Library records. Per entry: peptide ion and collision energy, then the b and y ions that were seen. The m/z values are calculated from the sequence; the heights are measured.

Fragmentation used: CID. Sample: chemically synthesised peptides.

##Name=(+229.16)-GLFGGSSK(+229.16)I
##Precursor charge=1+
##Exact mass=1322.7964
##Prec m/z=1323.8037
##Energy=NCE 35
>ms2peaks
[400.28,500] [b2+],[489.36,800] [y2+],[547.34,800] [b3+],[576.39,1000] [y3+],[604.37,500] [b4+],[661.39,700] [b5+]
[663.42,600] [y4+],[720.45,1801] [y5+],[748.42,1100] [b6+],[777.47,2800] [y6+],[835.45,1000] [b7+],[924.54,2700] [y7+]
[1037.62,1700] [y8+],[1192.71,10000] [b8+]

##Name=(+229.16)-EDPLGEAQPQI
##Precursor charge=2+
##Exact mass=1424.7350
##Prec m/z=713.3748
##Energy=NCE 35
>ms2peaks
[357.21,4800] [y3+],[474.24,200] [b2+],[485.27,600] [y4+],[556.31,500] [y5+],[571.29,100] [b3+],[684.38,800] [b4+]
[685.35,900] [y6+],[741.40,300] [b5+],[742.37,300] [y7+],[870.44,1000] [b6+],[941.48,1000] [b7+],[952.51,200] [y9+]
[1067.54,100] [y10+],[1069.54,10000] [b8+]

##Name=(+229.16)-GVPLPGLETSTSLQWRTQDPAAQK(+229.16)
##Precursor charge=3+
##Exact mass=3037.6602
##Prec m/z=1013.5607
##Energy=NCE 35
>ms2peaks
[287.19,200] [b1+],[376.28,900] [y1+],[386.26,1500] [b2+],[483.31,200] [b3+],[504.33,300] [y2+],[575.37,400] [y3+]
[596.40,1300] [b4+],[622.35,100] [y9++],[715.39,200] [y10++],[743.46,8999] [y5+],[750.47,200] [b6+],[779.42,300] [y11++]
[835.96,100] [y12++],[858.49,300] [y6+],[863.56,400] [b7+],[879.48,400] [y13++],[930.00,300] [y14++],[973.52,500] [y15++]
[976.54,1100] [b16++],[986.55,1100] [y7+],[992.60,5400] [b8+],[1024.04,400] [y16++],[1087.59,400] [y8+],[1088.56,400] [y17++]
[1091.10,200] [b18++],[1093.65,200] [b9+],[1145.11,100] [y18++],[1148.61,10000] [b19++],[1173.62,200] [y19++],[1197.14,200] [b20++]
[1222.14,2000] [y20++],[1232.66,300] [b21++],[1243.70,300] [y9+],[1268.17,400] [b22++],[1278.68,200] [y21++],[1327.21,8301] [y22++]
[1332.20,600] [b23++],[1376.75,400] [y23++],[1429.77,200] [y10+],[1481.84,200] [b13+],[1609.90,200] [b14+],[1795.98,200] [b15+]

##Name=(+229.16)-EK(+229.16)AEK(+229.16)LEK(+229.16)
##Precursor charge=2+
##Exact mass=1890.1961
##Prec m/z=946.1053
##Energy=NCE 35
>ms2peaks
[359.21,300] [b1+],[376.28,9902] [y1+],[488.33,100] [y4++],[505.32,6001] [y2+],[618.40,7500] [y3+],[637.41,4199] [b5++]
[693.95,2600] [b6++],[716.47,200] [b2+],[758.47,5400] [b7++],[787.51,1700] [b3+],[916.55,300] [b4+],[1104.70,2500] [y5+]
[1273.81,8799] [b5+],[1386.89,6099] [b6+],[1515.93,10000] [b7+],[1533.00,1200] [y7+]

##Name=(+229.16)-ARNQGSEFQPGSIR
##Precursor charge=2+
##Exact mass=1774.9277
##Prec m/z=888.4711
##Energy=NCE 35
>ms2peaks
[288.20,300] [y2+],[301.21,400] [b1+],[375.24,200] [y3+],[432.26,300] [y4+],[457.31,1400] [b2+],[467.24,100] [y8++]
[486.76,600] [b7++],[529.31,4600] [y5+],[560.29,800] [b8++],[571.35,1400] [b3+],[603.30,100] [y11++],[624.32,3799] [b9++]
[657.37,900] [y6+],[660.32,200] [y12++],[672.85,600] [b10++],[699.41,1200] [b4+],[701.36,2000] [b11++],[738.37,900] [y13++]
[744.87,4099] [b12++],[756.43,900] [b5+],[801.42,3799] [b13++],[804.44,10000] [y7+],[843.46,2100] [b6+],[933.48,900] [y8+]
[972.51,7100] [b7+],[1020.51,800] [y9+],[1077.53,2400] [y10+],[1119.57,2100] [b8+],[1205.59,1600] [y11+],[1247.63,8198] [b9+]
[1319.63,3401] [y12+],[1344.69,100] [b10+],[1401.71,500] [b11+],[1488.74,600] [b12+],[1601.82,3301] [b13+]

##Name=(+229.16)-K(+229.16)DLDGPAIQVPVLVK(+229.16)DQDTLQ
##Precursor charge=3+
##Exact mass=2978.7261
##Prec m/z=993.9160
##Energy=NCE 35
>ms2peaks
[351.73,400] [b2++],[465.79,3601] [b4++],[494.30,200] [b5++],[542.82,400] [b6++],[578.34,1300] [b7++],[587.43,200] [b1+]
[604.29,200] [y5+],[634.88,2700] [b8++],[644.87,100] [y9++],[698.91,10000] [b9++],[702.46,400] [b2+],[742.93,800] [y11++]
[748.45,6499] [b10++],[796.97,300] [b11++],[815.54,200] [b3+],[846.51,1100] [b12++],[903.05,1200] [b13++],[913.04,100] [y14++]
[930.57,2100] [b4+],[952.58,900] [b14++],[1025.59,200] [y17++],[1076.58,1200] [y7+],[1131.21,1400] [b15++],[1155.68,300] [b7+]
[1175.65,900] [y8+],[1188.73,900] [b16++],[1252.76,500] [b17++],[1268.76,600] [b8+],[1288.73,600] [y9+],[1310.27,500] [b18++]
[1360.79,300] [b19++],[1387.80,200] [y10+],[1396.82,500] [b9+],[1417.34,400] [b20++],[1484.85,4900] [y11+],[1495.89,1300] [b10+]
[1583.92,400] [y12+],[1711.98,200] [y13+]

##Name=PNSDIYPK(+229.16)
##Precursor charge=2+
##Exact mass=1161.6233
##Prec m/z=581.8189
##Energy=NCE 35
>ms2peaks
[212.10,600] [b2+],[299.14,500] [b3+],[375.24,400] [y4++],[376.28,2000] [y1+],[414.16,1801] [b4+],[432.76,300] [y5++]
[473.33,10000] [y2+],[476.27,300] [y6++],[527.25,4299] [b5+],[533.29,400] [y7++],[636.39,6001] [y3+],[690.31,4299] [b6+]
[749.48,1400] [y4+],[787.36,400] [b7+],[864.50,400] [y5+],[951.53,1200] [y6+]

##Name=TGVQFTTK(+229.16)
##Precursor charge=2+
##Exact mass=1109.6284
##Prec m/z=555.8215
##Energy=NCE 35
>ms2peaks
[258.14,1400] [b3+],[376.28,6401] [y1+],[386.20,2700] [b4+],[427.25,3201] [y5++],[476.79,1000] [y6++],[477.32,8701] [y2+]
[505.30,1000] [y7++],[533.27,6201] [b5+],[578.37,10000] [y3+],[634.32,2200] [b6+],[725.44,8501] [y4+],[735.37,1500] [b7+]
[853.50,1500] [y5+],[952.57,1000] [y6+]

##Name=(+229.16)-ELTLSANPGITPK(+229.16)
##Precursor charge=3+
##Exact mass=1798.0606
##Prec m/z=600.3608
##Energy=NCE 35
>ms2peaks
[237.17,400] [y2++],[287.69,300] [y3++],[359.21,200] [b1+],[376.28,2100] [y1+],[421.27,5000] [y6++],[472.30,500] [b2+]
[473.33,8999] [y2+],[478.29,400] [y7++],[513.81,1200] [y8++],[557.33,2000] [y9++],[573.34,1200] [b3+],[574.38,4900] [y3+]
[613.87,4199] [y10++],[664.39,10000] [y11++],[686.43,800] [b4+],[687.46,1200] [y4+],[720.93,300] [y12++],[744.48,600] [y5+]
[773.46,500] [b5+],[841.53,1000] [y6+],[844.50,1000] [b6+],[958.54,3799] [b7+],[1026.61,100] [y8+],[1112.61,400] [b9+]
[1113.65,100] [y9+],[1326.75,100] [b11+]

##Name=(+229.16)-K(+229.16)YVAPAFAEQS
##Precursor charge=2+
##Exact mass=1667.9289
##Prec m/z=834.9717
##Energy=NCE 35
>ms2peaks
[509.33,300] [b5++],[544.85,1700] [b6++],[581.26,200] [y5+],[587.43,700] [b1+],[618.38,3000] [b7++],[653.90,3201] [b8++]
[718.42,7402] [b9++],[749.35,1899] [y7+],[750.49,1300] [b2+],[782.45,10000] [b10++],[820.38,800] [y8+],[849.56,1500] [b3+]
[919.45,400] [y9+],[920.60,4099] [b4+],[1082.52,100] [y10+],[1088.69,700] [b6+],[1235.76,800] [b7+],[1306.79,700] [b8+]
[1435.83,700] [b9+]

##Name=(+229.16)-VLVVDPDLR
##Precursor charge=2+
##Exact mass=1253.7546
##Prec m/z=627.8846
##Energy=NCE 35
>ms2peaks
[288.20,7202] [y2+],[329.24,400] [b1+],[442.32,400] [b2+],[500.28,7900] [y4+],[541.39,600] [b3+],[640.46,400] [b4+]
[714.38,200] [y6+],[755.49,10000] [b5+],[813.45,100] [y7+],[926.53,400] [y8+],[967.57,4099] [b7+],[1080.65,100] [b8+]